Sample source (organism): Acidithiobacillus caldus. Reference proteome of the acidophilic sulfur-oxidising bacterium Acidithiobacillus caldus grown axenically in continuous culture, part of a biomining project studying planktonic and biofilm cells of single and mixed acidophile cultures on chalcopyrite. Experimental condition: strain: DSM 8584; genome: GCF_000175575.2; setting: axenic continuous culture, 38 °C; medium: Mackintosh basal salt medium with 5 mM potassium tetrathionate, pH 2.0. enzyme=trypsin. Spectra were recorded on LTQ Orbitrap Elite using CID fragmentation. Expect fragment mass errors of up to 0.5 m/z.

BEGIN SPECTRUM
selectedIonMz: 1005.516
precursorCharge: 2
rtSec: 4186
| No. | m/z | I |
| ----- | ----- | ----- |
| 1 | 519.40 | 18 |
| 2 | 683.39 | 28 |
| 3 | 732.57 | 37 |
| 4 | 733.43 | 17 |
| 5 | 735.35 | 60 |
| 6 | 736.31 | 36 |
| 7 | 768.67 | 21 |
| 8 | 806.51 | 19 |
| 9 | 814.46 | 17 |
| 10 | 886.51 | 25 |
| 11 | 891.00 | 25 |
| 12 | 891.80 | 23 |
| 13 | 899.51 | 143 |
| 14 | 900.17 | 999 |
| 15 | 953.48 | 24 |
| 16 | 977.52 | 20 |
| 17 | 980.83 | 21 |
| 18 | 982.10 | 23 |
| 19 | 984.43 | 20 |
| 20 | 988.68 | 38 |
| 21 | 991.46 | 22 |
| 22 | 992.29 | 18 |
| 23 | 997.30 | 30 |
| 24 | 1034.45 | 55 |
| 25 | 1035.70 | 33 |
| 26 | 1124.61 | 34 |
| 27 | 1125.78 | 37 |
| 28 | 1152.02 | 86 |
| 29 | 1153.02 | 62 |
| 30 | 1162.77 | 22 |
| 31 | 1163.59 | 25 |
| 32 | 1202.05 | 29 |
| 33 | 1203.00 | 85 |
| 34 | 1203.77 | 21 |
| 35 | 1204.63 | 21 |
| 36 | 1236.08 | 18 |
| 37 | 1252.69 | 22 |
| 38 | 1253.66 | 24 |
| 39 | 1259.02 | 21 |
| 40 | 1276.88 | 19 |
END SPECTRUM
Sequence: VIPGFMIQGGGFTADMIQK
Chance of being right: 90%
PTMs: none | Measured neutral mass: 2009.017 Da
Explained peaks: y17++ (899.51), y11 (1124.61), y13++ (683.39), b8 (886.51), y8 (953.48), y12 (1252.69), b12 (1204.63), y7 (806.51), y4 (519.40)